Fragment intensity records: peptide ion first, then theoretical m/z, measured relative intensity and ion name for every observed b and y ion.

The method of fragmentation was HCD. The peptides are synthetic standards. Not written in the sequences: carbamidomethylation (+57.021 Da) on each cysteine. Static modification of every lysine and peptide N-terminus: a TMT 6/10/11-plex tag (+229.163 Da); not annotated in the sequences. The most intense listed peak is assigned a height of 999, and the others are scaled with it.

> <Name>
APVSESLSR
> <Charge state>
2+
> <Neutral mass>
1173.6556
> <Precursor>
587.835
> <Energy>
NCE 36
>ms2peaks
[175.1190,270] y1
[262.1510,30] y2
[301.2073,689] b1
[375.2350,10] y3
[398.2601,30] b2
[437.7351,30] y8^2
[462.2671,270] y4
[497.3285,130] b3
[584.3605,100] b4
[591.3097,20] y5
[678.3417,100] y6
[713.4031,240] b5
[777.4101,60] y7
[800.4351,240] b6
[874.4629,999] y8
[913.5192,120] b7
[1000.5513,120] b8
//

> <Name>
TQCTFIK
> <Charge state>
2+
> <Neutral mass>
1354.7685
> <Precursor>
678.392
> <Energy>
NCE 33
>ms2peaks
[331.2179,529] b1
[376.2757,999] y1
[459.2765,320] b2
[489.3598,380] y2
[619.3071,220] b3
[636.4282,320] y3
[720.3548,250] b4
[737.4759,250] y4
[867.4232,430] b5
[897.5065,290] y5
[980.5073,360] b6
[1025.5651,260] y6
//

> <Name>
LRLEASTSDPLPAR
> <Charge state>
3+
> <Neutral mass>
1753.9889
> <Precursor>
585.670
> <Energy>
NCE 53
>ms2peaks
[175.1190,999] y1
[246.1561,80] y2
[250.1813,240] b2^2
[343.2088,519] y3
[343.2543,260] b1
[371.2447,240] b4^2
[406.7632,40] b5^2
[450.2792,80] b6^2
[456.2929,110] y4
[499.3554,60] b2
[500.8031,50] b7^2
[544.3191,20] b8^2
[553.3456,719] y5
[601.8326,120] b9^2
[612.4395,10] b3
[741.4821,60] b4
[812.5192,20] b5
[899.5512,10] b6
[1202.6578,30] b9
//

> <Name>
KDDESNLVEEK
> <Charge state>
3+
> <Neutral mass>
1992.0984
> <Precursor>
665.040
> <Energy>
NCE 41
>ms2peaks
[294.2177,30] b1^2
[351.7312,300] b2^2
[376.2757,430] y1
[409.2446,819] b3^2
[473.7659,220] b4^2
[505.3183,370] y2
[517.2819,270] b5^2
[574.3034,999] b6^2
[587.4281,40] b1
[630.8455,220] b7^2
[634.3609,549] y3
[680.3796,50] b8^2
[702.4550,60] b2
[733.4293,310] y4
[744.9009,20] b9^2
[809.4222,10] b10^2
[817.4820,130] b3
[846.5134,60] y5
[946.5246,50] b4
[960.5563,20] y6
[1033.5566,30] b5
[1047.5884,20] y7
[1147.5995,180] b6
[1176.6310,40] y8
[1260.6836,40] b7
[1359.7521,10] b8
[1406.6848,10] y10
//

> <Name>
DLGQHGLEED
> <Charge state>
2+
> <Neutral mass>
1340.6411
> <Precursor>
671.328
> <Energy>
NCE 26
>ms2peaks
[134.0448,20] y1
[263.0874,50] y2
[345.1971,70] b1
[390.7137,110] b5^2
[392.1300,40] y3
[419.2245,500] b6^2
[458.2812,30] b2
[475.7665,500] b7^2
[505.2140,20] y4
[515.3027,30] b3
[540.2878,999] b8^2
[562.2355,60] y5
[604.8091,929] b9^2
[643.3613,290] b4
[699.2944,170] y6
[780.4202,350] b5
[837.4417,90] b6
[884.3745,20] y8
[950.5257,100] b7
[997.4585,60] y9
[1079.5682,30] b8
//